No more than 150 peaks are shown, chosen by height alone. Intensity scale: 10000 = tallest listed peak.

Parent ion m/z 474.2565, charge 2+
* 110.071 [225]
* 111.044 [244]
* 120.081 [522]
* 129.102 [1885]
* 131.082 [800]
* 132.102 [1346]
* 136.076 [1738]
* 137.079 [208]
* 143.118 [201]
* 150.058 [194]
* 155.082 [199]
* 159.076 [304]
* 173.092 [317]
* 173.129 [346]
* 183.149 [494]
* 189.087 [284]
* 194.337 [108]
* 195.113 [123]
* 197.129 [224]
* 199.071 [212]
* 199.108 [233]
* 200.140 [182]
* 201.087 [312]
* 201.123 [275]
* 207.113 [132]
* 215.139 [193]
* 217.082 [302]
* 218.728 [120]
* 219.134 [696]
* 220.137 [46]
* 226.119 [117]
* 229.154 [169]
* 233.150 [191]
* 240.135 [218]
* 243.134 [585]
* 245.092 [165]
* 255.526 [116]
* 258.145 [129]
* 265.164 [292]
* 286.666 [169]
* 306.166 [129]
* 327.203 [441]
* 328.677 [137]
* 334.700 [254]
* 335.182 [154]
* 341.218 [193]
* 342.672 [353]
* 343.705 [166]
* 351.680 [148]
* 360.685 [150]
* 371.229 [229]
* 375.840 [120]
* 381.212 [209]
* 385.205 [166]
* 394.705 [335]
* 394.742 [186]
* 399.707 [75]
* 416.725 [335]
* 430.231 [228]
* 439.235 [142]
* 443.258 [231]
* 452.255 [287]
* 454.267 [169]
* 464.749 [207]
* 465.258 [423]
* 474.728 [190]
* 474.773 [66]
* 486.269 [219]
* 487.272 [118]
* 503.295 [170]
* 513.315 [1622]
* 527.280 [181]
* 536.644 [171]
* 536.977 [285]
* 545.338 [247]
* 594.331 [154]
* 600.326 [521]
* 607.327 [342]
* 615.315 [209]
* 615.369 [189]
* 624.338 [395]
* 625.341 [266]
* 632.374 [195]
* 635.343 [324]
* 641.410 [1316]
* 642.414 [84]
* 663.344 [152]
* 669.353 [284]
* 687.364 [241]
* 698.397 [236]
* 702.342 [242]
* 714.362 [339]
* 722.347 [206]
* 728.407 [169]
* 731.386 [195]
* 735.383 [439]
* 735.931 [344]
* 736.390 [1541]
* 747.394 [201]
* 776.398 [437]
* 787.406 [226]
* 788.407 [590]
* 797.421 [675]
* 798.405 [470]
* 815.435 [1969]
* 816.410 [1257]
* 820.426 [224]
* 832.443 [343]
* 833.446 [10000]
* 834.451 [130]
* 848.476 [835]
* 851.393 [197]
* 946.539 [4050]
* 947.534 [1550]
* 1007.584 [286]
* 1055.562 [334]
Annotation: y1 = 132.102, b2 = 258.145, b3 = 371.229, b6 = 687.364, b7 = 816.410, y2-H2O = 243.134, b2-H2O = 240.135, b4-H2O = 454.267, b6-H2O = 669.353, b6-H2O++ = 335.182, b7-H2O = 798.405, b7-H2O++ = 399.707
Shortlist: {"KELTQSEL": 0.90}
Mods: none; Molecular formula: C40H70N10O16; Error: +1.4 ppm; Share of listed intensity explained: 9%; Backbone bonds with an ion: 4 of 7; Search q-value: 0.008; Protein match: Cyclin-D1-binding protein 1 (CCNDBP1, O95273); Position in protein: 351-358; Taxon: Homo sapiens

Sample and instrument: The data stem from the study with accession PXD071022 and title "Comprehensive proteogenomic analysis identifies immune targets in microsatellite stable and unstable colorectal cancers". The sample analysed here came from Homo sapiens. Sample details: material: primary tumor tissue (large intestine); clinical group: colorectal adenocarcinoma; extract: HLA class I peptides (W6/32 immunoprecipitation). The samples were not digested with a protease. Instrument = Orbitrap Ascend.